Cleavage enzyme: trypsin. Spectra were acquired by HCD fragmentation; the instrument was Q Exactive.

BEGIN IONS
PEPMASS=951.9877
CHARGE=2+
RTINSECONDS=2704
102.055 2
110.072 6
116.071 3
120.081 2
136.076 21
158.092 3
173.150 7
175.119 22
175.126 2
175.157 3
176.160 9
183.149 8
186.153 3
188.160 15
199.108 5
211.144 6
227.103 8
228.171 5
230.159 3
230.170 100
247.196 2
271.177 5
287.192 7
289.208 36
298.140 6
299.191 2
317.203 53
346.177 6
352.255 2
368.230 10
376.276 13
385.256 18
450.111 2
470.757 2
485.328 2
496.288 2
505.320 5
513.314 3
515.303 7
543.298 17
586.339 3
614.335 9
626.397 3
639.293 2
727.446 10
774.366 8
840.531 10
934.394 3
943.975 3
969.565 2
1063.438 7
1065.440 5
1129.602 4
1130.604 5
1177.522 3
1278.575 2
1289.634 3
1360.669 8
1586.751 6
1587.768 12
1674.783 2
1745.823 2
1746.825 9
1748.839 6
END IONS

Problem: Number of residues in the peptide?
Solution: Residues: 14.

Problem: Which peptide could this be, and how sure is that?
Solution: (tmt)-SPEAC(cam)C(cam)ELTLQPLR 0.99

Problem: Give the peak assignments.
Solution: 175.119 y1; 385.256 y3; 513.314 y4; 626.397 y5; 727.446 y6; 840.531 y7; 969.565 y8; 1129.602 y9; 1289.634 y10; 1360.669 y11; 317.203 b1; 543.298 b3; 614.335 b4; 774.366 b5; 934.394 b6; 1063.438 b7; 158.092 y1-NH3; 271.177 y2-NH3; 368.230 y3-NH3; 496.288 y4-NH3; 289.208 a1; 515.303 a3; 586.339 a4; 183.149 internal-PL-CO; 199.108 internal-PE-CO; 211.144 internal-PL; 227.103 internal-PE; 298.140 internal-PEA; 450.111 internal-C(cam)C(cam)E; 102.055 immonium E; 230.170 tag ion; 1130.604 y9 M+1

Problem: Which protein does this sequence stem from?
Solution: Uroporphyrinogen decarboxylase (Urod, P70697), residues 61 to 74.

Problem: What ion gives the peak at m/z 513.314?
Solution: m/z 513.314 corresponds to y4, i.e. the last 4 residues (QPLR), charge 1+.

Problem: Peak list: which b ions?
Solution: b1, b3, b4, b5, b6 and b7.